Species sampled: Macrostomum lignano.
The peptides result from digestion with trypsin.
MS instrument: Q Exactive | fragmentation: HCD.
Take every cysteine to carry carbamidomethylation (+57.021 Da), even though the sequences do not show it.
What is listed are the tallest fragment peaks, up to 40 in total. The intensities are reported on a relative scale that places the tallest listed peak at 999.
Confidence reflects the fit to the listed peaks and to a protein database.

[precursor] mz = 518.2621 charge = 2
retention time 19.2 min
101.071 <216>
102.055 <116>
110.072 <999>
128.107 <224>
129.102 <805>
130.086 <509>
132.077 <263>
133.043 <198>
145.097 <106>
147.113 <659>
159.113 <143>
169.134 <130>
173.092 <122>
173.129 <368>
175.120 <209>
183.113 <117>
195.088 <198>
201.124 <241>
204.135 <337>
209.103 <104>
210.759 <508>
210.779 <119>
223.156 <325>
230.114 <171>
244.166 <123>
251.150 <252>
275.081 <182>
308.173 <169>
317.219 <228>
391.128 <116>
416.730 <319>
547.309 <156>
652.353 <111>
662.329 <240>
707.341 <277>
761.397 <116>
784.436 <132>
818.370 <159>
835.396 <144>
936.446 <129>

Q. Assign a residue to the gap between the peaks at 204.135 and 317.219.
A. The spacing comes out at 113.084. That corresponds to leucine or isoleucine (L/I), residue mass 113.084.

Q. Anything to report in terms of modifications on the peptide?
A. None.

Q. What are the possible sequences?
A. VTQCTEIGK (prob. 99%)

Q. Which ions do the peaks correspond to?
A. 101.071 imm(Q), 102.055 imm(E), 129.102 y1-H2O, 130.086 y1-NH3, 133.043 imm(C(cam)), 147.113 y1, 173.129 a2, 183.113 b2-H2O, 201.124 b2, 204.135 y2, 317.219 y3, 391.128 internal-CTE, 547.309 y5, 707.341 y6, 818.370 y7-NH3, 835.396 y7, 936.446 y8